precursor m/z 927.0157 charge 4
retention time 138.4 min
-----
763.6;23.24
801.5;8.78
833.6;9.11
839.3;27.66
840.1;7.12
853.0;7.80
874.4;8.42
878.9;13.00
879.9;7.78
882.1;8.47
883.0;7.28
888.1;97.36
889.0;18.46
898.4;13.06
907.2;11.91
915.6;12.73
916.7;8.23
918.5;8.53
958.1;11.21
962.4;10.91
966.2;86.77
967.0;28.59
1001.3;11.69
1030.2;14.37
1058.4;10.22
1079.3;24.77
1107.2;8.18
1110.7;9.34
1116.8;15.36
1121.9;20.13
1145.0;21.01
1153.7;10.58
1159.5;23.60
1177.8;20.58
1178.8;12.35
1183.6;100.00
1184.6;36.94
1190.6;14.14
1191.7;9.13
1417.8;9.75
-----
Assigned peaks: 853.0 is y13^2, 966.2 is y15^2 +PE, 1145.0 is y16^2 +K[+229.1629], 763.6 is y16^3, 801.5 is y17^3 +I, 839.3 is y18^3 +N, 1030.2 is y23^3, 1121.9 is y25^3 +QF, 962.4 is b6, 1190.6 is b8 +VE, 1417.8 is b10 +NI, 888.1 is b11^2 +K[+229.1629], 1107.2 is b15^2, 1001.3 is b13^2 or y22^3, 1191.7 is b8 M+1
Candidates:
#1 [+229.1629]-LQFSEQVENIK[+229.1629]PEIVSVTAAC[+57.0215]EELRK[+229.1629]	0.99
Mass error: -2.4 ppm; Share of listed intensity explained: 46%; Backbone bonds with an ion: 9 of 25; Source protein: Protein diaphanous homolog 1 (DIAPH1, O60610); Protein positions: 944-969; Precursor neutral mass: 3704.034 Da

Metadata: Taxonomy: Homo sapiens. The digesting enzyme was trypsin. Which instrument and fragmentation? Orbitrap Fusion Lumos and CID. Fragments were measured at unit resolution, so match them within 0.5 m/z.